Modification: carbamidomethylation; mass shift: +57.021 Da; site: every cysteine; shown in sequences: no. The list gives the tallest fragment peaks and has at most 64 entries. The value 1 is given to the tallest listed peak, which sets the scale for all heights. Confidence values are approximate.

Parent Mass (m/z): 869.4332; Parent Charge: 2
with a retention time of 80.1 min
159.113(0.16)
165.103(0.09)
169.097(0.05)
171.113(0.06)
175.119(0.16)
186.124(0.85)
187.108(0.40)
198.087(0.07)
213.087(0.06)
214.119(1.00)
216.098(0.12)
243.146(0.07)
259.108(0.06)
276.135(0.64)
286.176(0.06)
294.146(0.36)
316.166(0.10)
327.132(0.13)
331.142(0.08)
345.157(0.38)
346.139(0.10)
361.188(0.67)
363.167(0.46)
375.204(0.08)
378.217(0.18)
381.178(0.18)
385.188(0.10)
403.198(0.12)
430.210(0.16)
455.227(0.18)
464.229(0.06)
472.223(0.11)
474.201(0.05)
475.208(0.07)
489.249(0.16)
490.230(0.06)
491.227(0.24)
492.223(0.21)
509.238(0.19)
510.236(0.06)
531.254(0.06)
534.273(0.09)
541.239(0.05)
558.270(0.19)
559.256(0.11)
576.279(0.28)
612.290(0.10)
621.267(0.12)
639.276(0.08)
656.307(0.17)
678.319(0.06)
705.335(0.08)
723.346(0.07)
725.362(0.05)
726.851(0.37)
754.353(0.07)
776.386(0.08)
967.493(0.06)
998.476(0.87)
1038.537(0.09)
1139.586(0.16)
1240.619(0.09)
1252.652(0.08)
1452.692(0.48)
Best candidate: SVVPDNKPFGYPFDR
Probability correct: 99%
Modifications: none
Formula: C81H116N20O23
Monoisotopic mass: 1736.8522 Da
Precursor error: -0.2 ppm
Backbone bonds with an ion: 8 of 14
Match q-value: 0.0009
From protein: Arylphorin (100862800, G9I6Y1)
Order not shown by the fragments: S1-V2, N6-K7, P8-F9, G10-Y11, P12-D14
Interpreted peaks: 159.11 a2, 169.10 b2-H2O, 175.12 y1, 187.11 b2, 286.18 b3, 327.13 internal-PDN, 455.23 internal-PDNK, 491.23 y8-NH3²⁺, 534.27 y4, 678.32 y11²⁺, 726.85 y12²⁺, 754.35 y6, 776.39 y13²⁺, 967.49 b9-NH3, 998.48 y8, 1240.62 y10, 1452.69 y12

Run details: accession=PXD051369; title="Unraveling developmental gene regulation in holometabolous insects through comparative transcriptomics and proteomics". Organism: Bombyx mori. Recorded for this sample: material: whole animal; time: pupa, day 3 post-pupation; stage: pupa. Protein cleavage by trypsin. Run on Orbitrap Exploris 480, fragmented with HCD.